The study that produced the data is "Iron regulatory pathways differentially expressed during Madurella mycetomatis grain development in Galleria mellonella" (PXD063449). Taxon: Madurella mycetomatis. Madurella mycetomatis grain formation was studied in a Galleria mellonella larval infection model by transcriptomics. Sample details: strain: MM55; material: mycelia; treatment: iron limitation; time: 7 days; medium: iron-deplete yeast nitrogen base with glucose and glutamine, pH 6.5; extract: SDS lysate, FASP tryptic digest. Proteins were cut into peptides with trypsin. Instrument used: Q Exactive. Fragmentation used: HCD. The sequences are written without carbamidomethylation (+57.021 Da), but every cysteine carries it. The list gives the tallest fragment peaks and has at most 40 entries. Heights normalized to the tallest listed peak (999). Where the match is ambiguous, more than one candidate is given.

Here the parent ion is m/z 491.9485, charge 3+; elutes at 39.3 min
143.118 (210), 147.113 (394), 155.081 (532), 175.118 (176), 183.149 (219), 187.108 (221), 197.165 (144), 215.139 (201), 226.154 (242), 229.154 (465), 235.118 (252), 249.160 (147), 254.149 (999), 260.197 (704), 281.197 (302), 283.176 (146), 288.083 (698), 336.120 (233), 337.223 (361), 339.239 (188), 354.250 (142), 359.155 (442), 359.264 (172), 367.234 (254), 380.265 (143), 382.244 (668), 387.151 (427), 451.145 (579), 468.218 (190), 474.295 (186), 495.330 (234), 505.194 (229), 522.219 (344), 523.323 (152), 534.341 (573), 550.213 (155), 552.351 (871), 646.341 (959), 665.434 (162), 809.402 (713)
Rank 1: GLKPGVIYGDDVLK (confidence 0.99)
Formula: C68H112N16O20
Theoretical neutral mass: 1472.8239 Da
Mass error: -0.1 ppm
Bonds covered: 7 of 13
From protein: Fructose-bisphosphate aldolase (MMYC01_201349, G0Z837)
Protein positions: 9-22
Protein's organism: Madurella mycetomatis
Cleavage: one end was not made by the enzyme
Order taken from the database: G1-V6, G9-D10
Matched peaks: 254.149 (int(PGV)), 646.341 (y6), 552.351 (b6), 809.402 (y7), 260.197 (y2), 288.083 (int(GDD)), 382.244 (int(KPGV)), 451.145 (int(YGDD)), 534.341 (b6-H2O), 387.151 (int(GDDV)), 147.113 (y1), 281.197 (b3-H2O), 367.234 (int(PGVI)), 336.120 (int(YGD)), 143.118 (a2), 339.239 (int(LKP)), 474.295 (y4), 359.264 (y3), 665.434 (b7), 283.176 (int(KPG))